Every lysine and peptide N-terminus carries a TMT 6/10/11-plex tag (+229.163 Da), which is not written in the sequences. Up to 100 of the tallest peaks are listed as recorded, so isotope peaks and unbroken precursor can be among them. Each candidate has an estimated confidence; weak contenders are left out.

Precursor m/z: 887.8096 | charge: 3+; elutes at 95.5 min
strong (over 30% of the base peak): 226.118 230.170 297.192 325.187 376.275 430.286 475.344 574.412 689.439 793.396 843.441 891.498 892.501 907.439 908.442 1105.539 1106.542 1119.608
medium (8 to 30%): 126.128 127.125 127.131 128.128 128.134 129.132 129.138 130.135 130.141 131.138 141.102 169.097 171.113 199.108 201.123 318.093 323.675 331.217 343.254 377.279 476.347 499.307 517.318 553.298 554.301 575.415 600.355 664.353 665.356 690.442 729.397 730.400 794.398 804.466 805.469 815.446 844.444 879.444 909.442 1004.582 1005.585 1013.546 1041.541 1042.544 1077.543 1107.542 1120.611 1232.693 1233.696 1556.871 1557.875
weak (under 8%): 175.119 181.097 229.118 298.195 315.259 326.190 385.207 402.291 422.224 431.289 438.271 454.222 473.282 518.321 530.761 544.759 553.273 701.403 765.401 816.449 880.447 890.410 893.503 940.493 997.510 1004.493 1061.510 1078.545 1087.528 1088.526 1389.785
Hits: {"TVSM(+15.99)ENPTPAGVIDISDDVVK": 0.99}
Mods: oxidation on M4
Molecular formula: C109[13C]8H195N25[15N]2O40S
Calculated mass: 2660.3984 Da
Protein match: D.melanogaster coding region cloned by GAL4 enhancer trap line (Chchd3, Q24269)
Protein positions: 13-33
Taxon: Drosophila melanogaster
Marked peaks:
907.439 b_6
376.275 y_1
475.344 y_2
891.498 y_6
230.170 cleaved tag
843.441 b_6-CH4SO
908.442 b_6 isotope
226.118 internal PAG
1105.539 b_8
574.412 y_3
689.439 y_4
793.396 b_5
325.187 internal PAGV
892.501 y_6 isotope
1106.542 b_8 isotope
1119.608 y_8
430.286 b_2
553.298 internal PAGVID
804.466 y_5
130.141 reporter ion
517.318 b_3
844.444 b_6-CH4SO isotope
171.113 internal PT-CO
129.138 reporter ion
127.131 reporter ion
1120.611 y_8 isotope
1041.541 b_8-CH4SO
729.397 b_5-CH4SO
664.353 b_4
1004.582 y_7
131.138 reporter ion
128.134 reporter ion
130.135 reporter ion
129.132 reporter ion
126.128 reporter ion
127.125 reporter ion
1232.693 y_9
128.128 reporter ion
169.097 internal PA
476.347 y_2 isotope
794.398 b_5 isotope
377.279 y_1 isotope
1233.696 y_9 isotope
331.217 b_1
1042.544 b_8-CH4SO isotope
575.415 y_3 isotope
690.442 y_4 isotope
1005.585 y_7 isotope
1557.875 y_13 isotope
909.442 b_6 2nd isotope
805.469 y_5 isotope
879.444 a_6
199.108 internal PT
1107.542 b_8 2nd isotope
554.301 internal PAGVID isotope
499.307 b_3-H2O
318.093 internal SDD
1556.871 y_13
730.400 b_5-CH4SO isotope
201.123 internal IS
600.355 b_4-CH4SO
1077.543 a_8
141.102 internal PA-CO
665.356 b_4 isotope
438.271 internal PAGVI
229.118 internal ID
1088.526 b_8-H2O isotope
765.401 a_5
1087.528 b_8-H2O
402.291 a_2
893.503 y_6 2nd isotope
890.410 b_6-NH3
385.207 internal GVID
326.190 internal PAGV isotope
518.321 b_3 isotope
1004.493 b_7
1078.545 a_8 isotope
880.447 a_6 isotope
181.097 internal PT-H2O
940.493 b_7-CH4SO
431.289 b_2 isotope

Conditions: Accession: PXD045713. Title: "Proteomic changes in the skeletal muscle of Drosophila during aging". Taxonomy: Drosophila melanogaster. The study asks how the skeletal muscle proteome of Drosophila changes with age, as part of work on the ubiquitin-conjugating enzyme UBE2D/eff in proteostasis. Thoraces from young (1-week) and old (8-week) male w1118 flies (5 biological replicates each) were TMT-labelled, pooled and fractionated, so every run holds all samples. Thoraces (50 per sample) homogenised in 8 M urea, LysC/trypsin digestion, TMT 10-plex labelling, pooled, basic pH reverse-phase fractionation, acidic pH C18 nanoLC-MS/MS on Orbitrap Fusion, data-dependent HCD. Protein cleavage by trypsin. The spectra come from Orbitrap Fusion, and fragmentation was by HCD.